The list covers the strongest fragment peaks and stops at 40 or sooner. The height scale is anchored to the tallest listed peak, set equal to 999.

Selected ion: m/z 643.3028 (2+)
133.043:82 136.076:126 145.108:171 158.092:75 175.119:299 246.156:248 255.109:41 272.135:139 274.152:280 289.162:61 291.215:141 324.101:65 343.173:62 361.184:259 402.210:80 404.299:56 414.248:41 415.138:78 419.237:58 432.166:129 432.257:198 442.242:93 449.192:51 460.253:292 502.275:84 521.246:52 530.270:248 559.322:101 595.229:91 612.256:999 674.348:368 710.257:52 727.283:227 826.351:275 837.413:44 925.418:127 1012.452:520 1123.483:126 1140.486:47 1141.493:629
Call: (+144.10)-ESVVDYC(+57.02)NR - 99%
Share of listed intensity explained: 76%
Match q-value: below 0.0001
Protein: Translocation protein SEC62 (Sec62, Q8BU14)
Organism: Mus musculus
Labelled peaks:
133.043 82 immonium C(cam)
136.076 126 immonium Y
145.108 171 tag ion
158.092 75 y1-17
175.119 299 y1
246.156 248 a1
255.109 41 ?
272.135 139 y2-17
274.152 280 b1
289.162 61 y2
291.215 141 ?
324.101 65 internal YC(+57.02)
343.173 62 b2-18
361.184 259 b2
402.210 80 ?
404.299 56 ?
414.248 41 ?
415.138 78 ?
419.237 58 ?
432.166 129 y3-17
432.257 198 a3
442.242 93 b3-18
449.192 51 y3
460.253 292 b3
502.275 84 ?
521.246 52 ?
530.270 248 ?
559.322 101 b4
595.229 91 y4-17
612.256 999 y4
674.348 368 b5
710.257 52 y5-17
727.283 227 y5
826.351 275 y6
837.413 44 b6
925.418 127 y7
1012.452 520 y8
1123.483 126 ?
1140.486 47 ?
1141.493 629 ?

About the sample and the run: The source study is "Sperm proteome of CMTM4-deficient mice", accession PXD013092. The sample was obtained from Mus musculus. Sample conditions: material: sperm; itraq mix: Cmtm4 knockout and wild type. The digestion used trypsin. Instrument = Q Exactive.